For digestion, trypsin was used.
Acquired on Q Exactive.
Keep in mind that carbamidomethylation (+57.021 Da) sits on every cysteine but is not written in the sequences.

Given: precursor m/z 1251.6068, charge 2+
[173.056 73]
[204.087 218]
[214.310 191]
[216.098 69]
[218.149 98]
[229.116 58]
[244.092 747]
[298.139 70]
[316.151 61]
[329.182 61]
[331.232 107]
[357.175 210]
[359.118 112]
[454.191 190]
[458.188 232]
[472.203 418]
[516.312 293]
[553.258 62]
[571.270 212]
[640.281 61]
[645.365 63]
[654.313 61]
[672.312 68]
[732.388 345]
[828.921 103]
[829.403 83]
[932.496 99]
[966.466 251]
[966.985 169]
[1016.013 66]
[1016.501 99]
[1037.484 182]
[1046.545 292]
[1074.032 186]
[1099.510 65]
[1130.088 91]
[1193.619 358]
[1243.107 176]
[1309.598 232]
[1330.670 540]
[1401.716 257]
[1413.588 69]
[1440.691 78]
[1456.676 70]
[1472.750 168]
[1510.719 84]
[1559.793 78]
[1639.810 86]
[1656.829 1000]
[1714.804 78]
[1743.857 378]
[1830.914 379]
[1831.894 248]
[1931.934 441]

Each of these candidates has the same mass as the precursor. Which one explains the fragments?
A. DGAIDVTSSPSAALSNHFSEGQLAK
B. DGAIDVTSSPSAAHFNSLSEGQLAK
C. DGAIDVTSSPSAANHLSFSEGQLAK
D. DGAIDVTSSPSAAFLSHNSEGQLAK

DGAIDVTSSPSAAHFNSLSEGQLAK, labeled B.

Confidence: 0.99
Matched peaks: 1656.829 -> y16, 244.092 -> b3, 1330.670 -> y12, 1931.934 -> y19, 472.203 -> b5, 1830.914 -> y18, 1743.857 -> y17, 1193.619 -> y11, 732.388 -> y7, 516.312 -> y5, 1046.545 -> y10, 1401.716 -> y13, 966.466 -> y19²⁺, 1309.598 -> b14, 571.270 -> b6, 357.175 -> b4, 454.191 -> b5-H2O, 1243.107 -> prec-NH3²⁺, 1472.750 -> y14, 331.232 -> y3, 828.921 -> y16²⁺, 932.496 -> y9, 218.149 -> y2, 1639.810 -> y16-NH3, 1559.793 -> y15, 173.056 -> b2, 298.139 -> internal DVT-H2O, 1456.676 -> b15, 216.098 -> a3, 672.312 -> b7, 1016.013 -> y20²⁺, 645.365 -> y6, 553.258 -> b6-H2O, 316.151 -> internal DVT, 329.182 -> a4, 654.313 -> b7-H2O, 229.116 -> internal ID